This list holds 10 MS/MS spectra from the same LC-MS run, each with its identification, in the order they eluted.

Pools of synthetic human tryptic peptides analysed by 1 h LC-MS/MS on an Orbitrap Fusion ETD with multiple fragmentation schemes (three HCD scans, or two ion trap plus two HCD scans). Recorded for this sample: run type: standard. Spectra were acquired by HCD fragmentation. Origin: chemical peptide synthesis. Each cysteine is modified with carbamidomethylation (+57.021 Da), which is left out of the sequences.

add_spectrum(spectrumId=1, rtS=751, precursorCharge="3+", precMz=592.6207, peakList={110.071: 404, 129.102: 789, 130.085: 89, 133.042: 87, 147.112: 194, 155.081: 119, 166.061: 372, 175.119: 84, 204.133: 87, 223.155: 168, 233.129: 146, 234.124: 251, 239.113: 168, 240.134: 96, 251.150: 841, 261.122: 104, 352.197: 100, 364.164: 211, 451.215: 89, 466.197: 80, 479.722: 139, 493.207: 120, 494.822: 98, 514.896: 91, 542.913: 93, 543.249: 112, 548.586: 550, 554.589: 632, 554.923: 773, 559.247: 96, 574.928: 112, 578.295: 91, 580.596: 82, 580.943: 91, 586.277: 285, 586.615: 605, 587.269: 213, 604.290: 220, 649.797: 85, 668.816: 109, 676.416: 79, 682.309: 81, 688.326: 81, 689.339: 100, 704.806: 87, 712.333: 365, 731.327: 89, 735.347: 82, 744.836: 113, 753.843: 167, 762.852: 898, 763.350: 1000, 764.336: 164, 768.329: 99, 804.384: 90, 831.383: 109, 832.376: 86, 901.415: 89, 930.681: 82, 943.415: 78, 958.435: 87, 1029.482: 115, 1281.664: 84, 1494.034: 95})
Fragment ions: y1 at 147.112, y2 at 204.133, y3 at 364.164, y4 at 493.207, y13++ at 763.350, y14+++ at 554.923, b2 at 251.150, y1-H2O at 129.102, y1-NH3 at 130.085, a2 at 223.155, p-H2O+++ at 586.615, imm. H at 110.071, imm. C(cam) at 133.042
Possible sequences:
1. LHSGEKPFKCVECGK, 90%

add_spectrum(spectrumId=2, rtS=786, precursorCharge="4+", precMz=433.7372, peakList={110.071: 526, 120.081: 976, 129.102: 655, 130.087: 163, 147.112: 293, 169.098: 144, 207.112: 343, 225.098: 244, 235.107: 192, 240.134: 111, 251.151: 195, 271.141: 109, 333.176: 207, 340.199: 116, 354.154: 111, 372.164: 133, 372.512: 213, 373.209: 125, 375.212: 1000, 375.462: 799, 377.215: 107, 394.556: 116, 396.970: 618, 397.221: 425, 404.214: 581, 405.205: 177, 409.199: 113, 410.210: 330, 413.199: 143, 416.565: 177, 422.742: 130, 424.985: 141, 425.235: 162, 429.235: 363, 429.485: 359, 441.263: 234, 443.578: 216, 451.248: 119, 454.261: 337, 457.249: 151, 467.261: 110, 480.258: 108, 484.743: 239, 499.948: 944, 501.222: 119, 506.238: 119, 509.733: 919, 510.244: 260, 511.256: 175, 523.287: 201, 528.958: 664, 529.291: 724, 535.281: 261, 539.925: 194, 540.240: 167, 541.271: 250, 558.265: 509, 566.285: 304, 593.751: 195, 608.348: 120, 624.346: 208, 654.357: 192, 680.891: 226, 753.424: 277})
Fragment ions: y1 at 147.112, y3 at 333.176, y4 at 404.214, y5 at 541.271, y5++ at 271.141, y6 at 654.357, y7 at 753.424, y7++ at 377.215, y8++ at 441.263, y9+++ at 340.199, y11++ at 624.346, y11+++ at 416.565, y12++ at 680.891, y12+++ at 454.261, y13+++ at 499.948, y13++++ at 375.212, y14+++ at 528.958, y14++++ at 396.970, b2 at 235.107, b3 at 372.164, b11+++ at 443.578, b12+++ at 467.261, y1-H2O at 129.102, y1-NH3 at 130.087, b3-H2O at 354.154, a2 at 207.112, p-H2O++++ at 429.235, p-NH3++++ at 429.485, internal SH at 225.098, internal HL at 251.151, internal HLTQ at 480.258, imm. H at 110.071, imm. F at 120.081, y13++++ iso1 at 375.462, y14++++ iso1 at 397.221, y14+++ iso1 at 529.291
Possible sequences:
1. FSHLTQHKVIHAGEK, 99%

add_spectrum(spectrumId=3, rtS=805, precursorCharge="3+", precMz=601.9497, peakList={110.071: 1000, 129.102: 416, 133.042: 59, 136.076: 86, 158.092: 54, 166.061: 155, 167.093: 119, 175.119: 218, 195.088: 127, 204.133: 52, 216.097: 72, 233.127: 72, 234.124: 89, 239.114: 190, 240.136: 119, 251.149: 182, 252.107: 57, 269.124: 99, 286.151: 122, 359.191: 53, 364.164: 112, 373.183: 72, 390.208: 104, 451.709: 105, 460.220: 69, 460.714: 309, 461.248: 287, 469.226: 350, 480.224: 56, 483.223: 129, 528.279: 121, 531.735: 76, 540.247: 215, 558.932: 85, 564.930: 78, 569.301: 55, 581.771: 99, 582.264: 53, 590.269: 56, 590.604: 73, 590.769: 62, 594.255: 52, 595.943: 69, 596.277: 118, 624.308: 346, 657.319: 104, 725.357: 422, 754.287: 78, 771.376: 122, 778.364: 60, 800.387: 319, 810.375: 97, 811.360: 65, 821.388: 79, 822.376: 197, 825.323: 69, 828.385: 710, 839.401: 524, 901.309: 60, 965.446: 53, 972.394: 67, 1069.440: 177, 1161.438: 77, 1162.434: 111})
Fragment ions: y1 at 175.119, y3 at 390.208, y4 at 461.248, y5 at 624.308, y6 at 725.357, y7 at 839.401, y14+++ at 558.932, b2 at 286.151, b4 at 528.279, b5 at 657.319, b7 at 828.385, b8 at 965.446, b8++ at 483.223, b9++ at 540.247, b10++ at 590.769, y1-NH3 at 158.092, y3-NH3 at 373.183, y7-H2O at 821.388, y7-NH3 at 822.376, y8-NH3++ at 480.224, b2-NH3 at 269.124, b7-H2O at 810.375, b7-NH3 at 811.360, b9-NH3++ at 531.735, b10-H2O++ at 581.771, b10-NH3++ at 582.264, a7 at 800.387, p-H2O+++ at 595.943, p-NH3+++ at 596.277, internal GH-CO at 167.093, internal GH at 195.088, internal NT at 216.097, internal HN at 252.107, imm. H at 110.071, imm. Y at 136.076
Possible sequences:
1. ERIEENGHNTYASQR, 99%
Looks chimeric with: IHTKEKPFACTECGK, charge 3, m/z 602.63; its peaks: y2 at 204.133, b2 at 251.149, y3 at 364.164, y5 at 594.255, y6 at 754.287, y7 at 825.323, y8 at 972.394, y9 at 1069.440

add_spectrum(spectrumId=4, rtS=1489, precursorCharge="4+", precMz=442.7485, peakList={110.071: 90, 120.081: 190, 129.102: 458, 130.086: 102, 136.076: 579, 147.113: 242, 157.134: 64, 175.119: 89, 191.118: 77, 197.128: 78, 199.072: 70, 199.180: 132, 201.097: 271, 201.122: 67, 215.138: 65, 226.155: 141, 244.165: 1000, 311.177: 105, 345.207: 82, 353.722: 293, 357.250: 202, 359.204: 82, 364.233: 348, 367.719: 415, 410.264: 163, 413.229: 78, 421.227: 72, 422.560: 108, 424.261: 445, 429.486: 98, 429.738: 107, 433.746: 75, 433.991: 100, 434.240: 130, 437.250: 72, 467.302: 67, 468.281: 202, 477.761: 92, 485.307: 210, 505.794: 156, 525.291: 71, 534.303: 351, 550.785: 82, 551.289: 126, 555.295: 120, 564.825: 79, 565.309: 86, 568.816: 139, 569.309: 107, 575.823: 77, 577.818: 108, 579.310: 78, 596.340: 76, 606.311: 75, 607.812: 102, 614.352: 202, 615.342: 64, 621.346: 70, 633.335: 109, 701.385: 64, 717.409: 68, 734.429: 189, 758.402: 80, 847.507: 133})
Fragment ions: y1 at 147.113, y2 at 244.165, y3 at 357.250, y4 at 485.307, y5 at 614.352, y6 at 701.385, y7 at 758.402, b5 at 621.346, b5++ at 311.177, b6 at 734.429, b6++ at 367.719, b7 at 847.507, b7++ at 424.261, b8++ at 505.794, b9++ at 534.303, b10++ at 577.818, y1-H2O at 129.102, y1-NH3 at 130.086, y2-H2O at 226.155, y4-NH3 at 468.281, y5-H2O at 596.340, b6-NH3 at 717.409, b6-NH3++ at 359.204, b10-H2O++ at 568.816, b10-NH3++ at 569.309, b11-H2O++ at 633.335, imm. H at 110.071, imm. Y at 136.076
Possible sequences:
1. KVHQQIIYGSEQIPK, 99%

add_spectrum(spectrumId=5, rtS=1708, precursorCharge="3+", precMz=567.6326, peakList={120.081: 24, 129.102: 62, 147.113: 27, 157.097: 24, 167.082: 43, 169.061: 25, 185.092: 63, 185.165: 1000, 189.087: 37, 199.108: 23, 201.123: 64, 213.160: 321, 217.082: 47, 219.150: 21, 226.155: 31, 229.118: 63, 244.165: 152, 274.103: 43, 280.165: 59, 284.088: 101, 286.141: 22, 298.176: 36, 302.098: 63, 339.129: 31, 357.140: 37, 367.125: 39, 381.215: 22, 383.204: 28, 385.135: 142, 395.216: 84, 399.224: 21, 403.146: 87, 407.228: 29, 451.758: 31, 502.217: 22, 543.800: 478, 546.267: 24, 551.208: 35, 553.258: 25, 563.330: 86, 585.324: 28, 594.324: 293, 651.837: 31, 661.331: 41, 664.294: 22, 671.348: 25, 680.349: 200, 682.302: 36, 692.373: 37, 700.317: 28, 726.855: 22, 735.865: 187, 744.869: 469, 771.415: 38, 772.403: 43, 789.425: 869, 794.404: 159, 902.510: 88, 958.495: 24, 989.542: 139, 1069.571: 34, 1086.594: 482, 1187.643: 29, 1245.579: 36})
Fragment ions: y1 at 147.113, y2 at 244.165, y3 at 407.228, y4 at 563.330, y5 at 692.373, y6 at 789.425, y6++ at 395.216, y7 at 902.510, y7++ at 451.758, y8 at 989.542, y9 at 1086.594, y9++ at 543.800, y10 at 1187.643, y10++ at 594.324, y11++ at 651.837, y12++ at 680.349, y13++ at 744.869, y14++ at 794.404, b2 at 213.160, b4 at 399.224, y1-H2O at 129.102, y2-H2O at 226.155, y6-H2O at 771.415, y6-NH3 at 772.403, y9-NH3 at 1069.571, y10-H2O++ at 585.324, y12-H2O++ at 671.348, y13-H2O++ at 735.865, b4-H2O at 381.215, a2 at 185.165, internal PS-CO at 157.097, internal PS-H2O at 167.082, internal PS at 185.092, internal DT-CO at 189.087, internal TP at 199.108, internal SL at 201.123, internal DT at 217.082, internal VE at 229.118, internal GDT at 274.103, internal PSL-H2O at 280.165, internal EGD-H2O at 284.088, internal VEG at 286.141, internal PSL at 298.176, internal EGD at 302.098, internal PER at 383.204, internal EGDT at 403.146, internal PERY at 546.267
Possible sequences:
1. IVEGDTPSLPERYPK, 99%

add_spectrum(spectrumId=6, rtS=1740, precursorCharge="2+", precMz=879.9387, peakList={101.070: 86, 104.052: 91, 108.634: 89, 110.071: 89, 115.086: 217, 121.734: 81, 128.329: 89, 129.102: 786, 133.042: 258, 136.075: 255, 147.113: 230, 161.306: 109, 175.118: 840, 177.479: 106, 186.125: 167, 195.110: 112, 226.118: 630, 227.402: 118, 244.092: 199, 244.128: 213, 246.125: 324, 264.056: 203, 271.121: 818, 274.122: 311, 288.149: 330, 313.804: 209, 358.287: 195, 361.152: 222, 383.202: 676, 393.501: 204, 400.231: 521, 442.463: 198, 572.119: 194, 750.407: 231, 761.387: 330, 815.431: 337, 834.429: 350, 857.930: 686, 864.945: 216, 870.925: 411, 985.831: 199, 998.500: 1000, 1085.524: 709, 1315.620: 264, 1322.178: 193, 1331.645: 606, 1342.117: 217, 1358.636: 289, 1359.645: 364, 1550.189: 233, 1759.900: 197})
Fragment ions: y1 at 175.118, y3 at 400.231, y9 at 998.500, y10 at 1085.524, y12 at 1358.636, b2 at 288.149, b6 at 761.387, b12 at 1359.645, y3-NH3 at 383.202, b2-NH3 at 271.121, a12 at 1331.645, p-H2O++ at 870.925, internal CLS at 361.152, imm. Q at 101.070, imm. M at 104.052, imm. C(cam) at 133.042
Possible sequences:
1. MRLCLSPQNTGTPQR, 90%

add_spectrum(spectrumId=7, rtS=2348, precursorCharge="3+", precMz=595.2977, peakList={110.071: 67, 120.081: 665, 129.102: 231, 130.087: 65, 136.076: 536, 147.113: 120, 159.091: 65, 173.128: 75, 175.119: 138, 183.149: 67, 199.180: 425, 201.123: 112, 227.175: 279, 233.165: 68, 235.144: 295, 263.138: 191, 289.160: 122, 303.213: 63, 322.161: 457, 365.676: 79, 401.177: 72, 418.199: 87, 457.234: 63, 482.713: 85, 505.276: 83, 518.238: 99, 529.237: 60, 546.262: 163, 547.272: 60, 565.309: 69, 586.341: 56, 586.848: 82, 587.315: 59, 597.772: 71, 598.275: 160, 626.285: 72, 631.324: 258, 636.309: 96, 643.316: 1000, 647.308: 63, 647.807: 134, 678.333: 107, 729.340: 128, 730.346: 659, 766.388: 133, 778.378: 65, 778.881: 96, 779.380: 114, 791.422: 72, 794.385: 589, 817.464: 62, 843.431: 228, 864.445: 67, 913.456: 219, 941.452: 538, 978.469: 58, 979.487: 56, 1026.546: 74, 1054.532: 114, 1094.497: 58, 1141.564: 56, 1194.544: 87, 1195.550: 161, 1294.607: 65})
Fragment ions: y1 at 175.119, y2 at 289.160, y3 at 418.199, y4 at 546.262, y5 at 643.316, y5++ at 322.161, y6 at 730.346, y6++ at 365.676, y7 at 843.431, b4 at 518.238, b5 at 631.324, b6 at 794.385, b7 at 941.452, b8 at 1054.532, b9 at 1141.564, y3-NH3 at 401.177, y4-NH3 at 529.237, y5-NH3 at 626.285, a6 at 766.388, a7 at 913.456, a8 at 1026.546, internal LS-CO at 173.128, internal LS at 201.123, imm. F at 120.081, imm. Y at 136.076
Possible sequences:
1. MRTELYFLSPQENR, 99%

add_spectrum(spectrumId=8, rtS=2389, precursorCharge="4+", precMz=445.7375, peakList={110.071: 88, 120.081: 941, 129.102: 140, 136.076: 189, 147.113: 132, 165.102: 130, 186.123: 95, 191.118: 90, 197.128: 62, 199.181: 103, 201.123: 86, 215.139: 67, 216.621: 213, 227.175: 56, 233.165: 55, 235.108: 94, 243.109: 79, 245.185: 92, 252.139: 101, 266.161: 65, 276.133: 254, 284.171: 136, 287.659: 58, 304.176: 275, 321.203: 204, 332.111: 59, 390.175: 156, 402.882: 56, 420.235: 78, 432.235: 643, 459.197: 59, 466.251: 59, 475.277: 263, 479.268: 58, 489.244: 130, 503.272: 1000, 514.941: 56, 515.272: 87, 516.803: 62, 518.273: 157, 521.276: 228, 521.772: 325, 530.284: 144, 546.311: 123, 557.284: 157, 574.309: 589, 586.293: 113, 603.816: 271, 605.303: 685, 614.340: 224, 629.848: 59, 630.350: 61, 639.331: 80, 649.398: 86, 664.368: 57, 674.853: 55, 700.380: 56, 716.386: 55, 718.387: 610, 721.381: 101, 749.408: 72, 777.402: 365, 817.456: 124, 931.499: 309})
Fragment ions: y1 at 147.113, y2 at 284.171, y4 at 518.273, y5 at 605.303, y6 at 718.387, y7 at 817.456, y8 at 931.499, y8++ at 466.251, y9++ at 530.284, y10++ at 603.816, y10+++ at 402.882, y11++ at 639.331, y12++ at 674.853, b2 at 304.176, b3 at 432.235, b3++ at 216.621, b4 at 503.272, b4++ at 252.139, b5 at 574.309, b5++ at 287.659, b6 at 721.381, y1-H2O at 129.102, y2-H2O at 266.161, y6-H2O at 700.380, y9-H2O++ at 521.276, y9-NH3++ at 521.772, b5-NH3 at 557.284, a4 at 475.277, a5 at 546.311, internal IS at 201.123, internal SF at 235.108, internal QN at 243.109, internal FQ at 276.133, internal FQN at 390.175, internal SSFH at 459.197, internal FQNV at 489.244, imm. H at 110.071, imm. F at 120.081
Possible sequences:
1. RFQAAFQNVISSFHK, 99%

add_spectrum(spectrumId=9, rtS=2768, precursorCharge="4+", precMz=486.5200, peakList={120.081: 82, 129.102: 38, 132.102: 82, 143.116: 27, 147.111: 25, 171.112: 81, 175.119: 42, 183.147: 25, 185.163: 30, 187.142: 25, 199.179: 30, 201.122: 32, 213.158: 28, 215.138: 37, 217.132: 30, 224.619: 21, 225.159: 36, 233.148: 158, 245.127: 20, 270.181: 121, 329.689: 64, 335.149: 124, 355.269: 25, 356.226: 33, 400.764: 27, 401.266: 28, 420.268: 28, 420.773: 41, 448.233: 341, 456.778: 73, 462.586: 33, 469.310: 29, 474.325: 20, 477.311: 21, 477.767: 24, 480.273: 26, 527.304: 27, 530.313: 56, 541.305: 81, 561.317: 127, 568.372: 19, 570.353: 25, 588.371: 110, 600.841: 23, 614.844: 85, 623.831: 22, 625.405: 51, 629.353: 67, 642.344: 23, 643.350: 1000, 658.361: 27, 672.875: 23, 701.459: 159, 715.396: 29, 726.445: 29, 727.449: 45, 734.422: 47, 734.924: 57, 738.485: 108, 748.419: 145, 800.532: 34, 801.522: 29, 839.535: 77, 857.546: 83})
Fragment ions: y1 at 175.119, y2 at 335.149, y3 at 448.233, y3++ at 224.619, y4 at 561.317, y5++ at 329.689, y6 at 715.396, b8++ at 541.305, b9++ at 614.844, b10++ at 643.350, b12++ at 748.419, imm. F at 120.081
Possible sequences:
1. LWRSRPWVFGPLLCR, 99%

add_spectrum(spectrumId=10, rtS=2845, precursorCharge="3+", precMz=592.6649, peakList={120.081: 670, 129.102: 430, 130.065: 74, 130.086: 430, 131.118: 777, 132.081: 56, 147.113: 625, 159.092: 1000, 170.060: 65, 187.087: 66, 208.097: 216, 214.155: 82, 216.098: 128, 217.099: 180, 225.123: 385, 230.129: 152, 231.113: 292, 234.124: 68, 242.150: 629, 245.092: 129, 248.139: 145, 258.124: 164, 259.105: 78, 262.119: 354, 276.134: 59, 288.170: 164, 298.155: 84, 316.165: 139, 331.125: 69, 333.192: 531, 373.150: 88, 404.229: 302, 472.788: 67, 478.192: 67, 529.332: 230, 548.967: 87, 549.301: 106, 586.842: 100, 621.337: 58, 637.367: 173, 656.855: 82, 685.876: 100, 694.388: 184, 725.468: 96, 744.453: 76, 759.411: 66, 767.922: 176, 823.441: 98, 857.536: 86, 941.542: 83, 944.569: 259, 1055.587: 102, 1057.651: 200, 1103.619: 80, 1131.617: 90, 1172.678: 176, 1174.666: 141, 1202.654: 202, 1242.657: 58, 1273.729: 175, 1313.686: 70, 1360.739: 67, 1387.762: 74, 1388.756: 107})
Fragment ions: y1 at 147.113, y2 at 333.192, y3 at 404.229, y6 at 744.453, y7 at 857.536, y8 at 944.569, y8++ at 472.788, y9 at 1057.651, y9++ at 529.332, y10 at 1172.678, y10++ at 586.842, y11 at 1273.729, y11++ at 637.367, y12 at 1387.762, y12++ at 694.388, y13++ at 767.922, b2 at 242.150, y1-H2O at 129.102, y1-NH3 at 130.086, y2-NH3 at 316.165, y12-NH3++ at 685.876, y13-NH3++ at 759.411, y14-NH3++ at 823.441, b2-NH3 at 225.123, b11-NH3 at 1242.657, b11-H2O++ at 621.337, a2 at 214.155, internal NT at 216.098, internal AW-CO at 230.129, internal FN-CO at 234.124, internal QF-CO at 248.139, internal AW at 258.124, internal FN at 262.119, internal QF at 276.134, internal NTD at 331.125, internal FNTD at 478.192, imm. F at 120.081, imm. W at 159.092, y12 iso1 at 1388.756
Possible sequences:
1. IQFNTDLSLRAIAWK, 99%